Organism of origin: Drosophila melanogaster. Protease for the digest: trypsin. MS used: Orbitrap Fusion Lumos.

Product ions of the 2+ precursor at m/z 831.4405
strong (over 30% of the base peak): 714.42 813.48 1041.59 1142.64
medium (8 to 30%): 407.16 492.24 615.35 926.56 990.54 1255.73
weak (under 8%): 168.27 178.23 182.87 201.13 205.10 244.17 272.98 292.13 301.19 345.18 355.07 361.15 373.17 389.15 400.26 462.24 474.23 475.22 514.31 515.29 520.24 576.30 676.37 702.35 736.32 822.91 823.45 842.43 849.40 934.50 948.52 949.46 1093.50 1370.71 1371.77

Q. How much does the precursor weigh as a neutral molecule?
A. 1660.866 Da, where the mass equals 2 times (m/z − 1.00728).

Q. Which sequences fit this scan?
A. FGSDITDLVVTNVGPK [0.99]

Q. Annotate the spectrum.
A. 244.17 y2; 301.19 y3; 400.26 y4; 615.35 y6; 714.42 y7; 813.48 y8; 926.56 y9; 1041.59 y10; 1142.64 y11; 1255.73 y12; 205.10 b2; 292.13 b3; 407.16 b4; 520.24 b5; 736.32 b7; 849.40 b8; 389.15 b4-H2O; 492.24 a5; 201.13 internal-VT; 373.17 internal-GSDI

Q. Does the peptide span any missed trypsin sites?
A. None present.

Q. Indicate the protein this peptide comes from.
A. Gp150, isoform D (Gp150, Q8MLT4), residues 286 to 301; the same sequence is also encoded elsewhere (other genes: 1).

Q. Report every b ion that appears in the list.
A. b2, b3, b4, b5, b7 and b8.